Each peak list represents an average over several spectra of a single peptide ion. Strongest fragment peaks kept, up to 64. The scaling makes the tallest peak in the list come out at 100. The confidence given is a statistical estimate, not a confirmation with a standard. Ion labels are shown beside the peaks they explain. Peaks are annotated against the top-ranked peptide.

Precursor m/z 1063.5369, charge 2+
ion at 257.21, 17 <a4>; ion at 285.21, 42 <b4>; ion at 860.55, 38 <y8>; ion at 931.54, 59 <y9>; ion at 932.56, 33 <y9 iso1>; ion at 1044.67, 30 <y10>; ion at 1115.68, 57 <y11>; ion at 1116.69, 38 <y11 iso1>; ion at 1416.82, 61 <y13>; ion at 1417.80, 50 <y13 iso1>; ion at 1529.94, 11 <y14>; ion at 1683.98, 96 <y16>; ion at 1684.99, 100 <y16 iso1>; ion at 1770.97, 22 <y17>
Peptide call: AAAAASPGLWDALAFSGPAPER (confidence 0.90)
Elemental formula: C96H144N26O29 | Calculated monoisotopic mass: 2125.0593 Da | Intensity explained: 100% | Cleavages seen: 9 of 21

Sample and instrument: Taxonomy: Zea mays. The fragmentation method was HCD. Fragment tolerance: 0.5 m/z.